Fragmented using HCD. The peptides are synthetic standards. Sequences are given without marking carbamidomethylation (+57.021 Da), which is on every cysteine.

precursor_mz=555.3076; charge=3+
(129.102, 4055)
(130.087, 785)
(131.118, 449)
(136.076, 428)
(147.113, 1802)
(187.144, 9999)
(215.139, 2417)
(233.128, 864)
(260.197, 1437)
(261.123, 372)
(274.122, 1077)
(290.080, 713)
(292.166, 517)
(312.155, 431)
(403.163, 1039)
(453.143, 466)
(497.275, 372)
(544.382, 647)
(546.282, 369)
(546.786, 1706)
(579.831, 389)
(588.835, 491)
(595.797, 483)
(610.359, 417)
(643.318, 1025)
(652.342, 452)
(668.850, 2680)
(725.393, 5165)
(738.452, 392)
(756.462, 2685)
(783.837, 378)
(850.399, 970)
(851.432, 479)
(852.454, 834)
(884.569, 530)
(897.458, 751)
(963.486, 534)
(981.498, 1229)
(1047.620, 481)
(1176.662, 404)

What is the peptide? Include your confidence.
- TILCEYKPDGKVLK (99%)

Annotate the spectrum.
129.102 y1-H2O+ | 130.087 y1-NH3+ | 136.076 imm(Y) | 147.113 y1+ | 187.144 a2+ | 215.139 b2+ | 260.197 y2+ | 274.122 LC internal | 290.080 CE internal | 292.166 YK internal | 403.163 LCE internal | 453.143 CEY internal | 497.275 PDGKV internal | 544.382 y5+ | 579.831 y10-H2O++ | 588.835 y10++ | 610.359 PDGKVL internal | 668.850 y11++ | 725.393 y12++ | 738.452 y7-H2O+ | 756.462 y7+ | 1047.620 y9+ | 1176.662 y10+

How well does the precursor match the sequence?
Error in ppm: -0.3 (calculated m/z 555.3078).